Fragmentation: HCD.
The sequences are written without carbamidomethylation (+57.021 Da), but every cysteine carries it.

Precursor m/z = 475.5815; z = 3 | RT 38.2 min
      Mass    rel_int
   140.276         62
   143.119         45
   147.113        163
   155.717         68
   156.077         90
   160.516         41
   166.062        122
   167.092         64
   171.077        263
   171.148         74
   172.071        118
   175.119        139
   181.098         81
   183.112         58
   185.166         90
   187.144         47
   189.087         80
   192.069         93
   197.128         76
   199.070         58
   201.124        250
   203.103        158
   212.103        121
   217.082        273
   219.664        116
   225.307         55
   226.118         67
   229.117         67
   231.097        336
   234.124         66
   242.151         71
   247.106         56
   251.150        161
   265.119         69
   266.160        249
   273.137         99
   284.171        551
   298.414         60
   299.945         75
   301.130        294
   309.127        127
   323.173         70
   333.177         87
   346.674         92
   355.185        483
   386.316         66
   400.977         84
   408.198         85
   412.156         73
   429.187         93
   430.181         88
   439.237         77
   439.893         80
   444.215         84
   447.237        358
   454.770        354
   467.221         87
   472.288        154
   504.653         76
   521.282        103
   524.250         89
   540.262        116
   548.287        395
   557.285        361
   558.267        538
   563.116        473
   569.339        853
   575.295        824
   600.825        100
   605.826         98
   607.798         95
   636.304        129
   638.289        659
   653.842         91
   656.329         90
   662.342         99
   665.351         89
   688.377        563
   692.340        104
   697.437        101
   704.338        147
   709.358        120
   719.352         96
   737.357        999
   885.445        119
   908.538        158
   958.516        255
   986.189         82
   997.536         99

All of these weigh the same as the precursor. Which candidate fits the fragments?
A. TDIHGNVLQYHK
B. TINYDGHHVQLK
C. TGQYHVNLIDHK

Option: A; peptide: TDIHGNVLQYHK. Matches (b and y ions) = 13 for A, 2 for B and 3 for C.

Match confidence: 99%
Assigned peaks: y1 147.113; a2 189.087; b2-H2O 199.070; b2 217.082; y2-H2O 266.160; y2 284.171; HGNV internal 408.198; QYH internal 429.187; y3 447.237; b4 467.221; b5 524.250; y9++ 548.287; y4-H2O 557.285; y4-NH3 558.267; y4 575.295; b6 638.289; y11++ 662.342; y5 688.377; a7 709.358; b7-H2O 719.352; b7 737.357; y8 958.516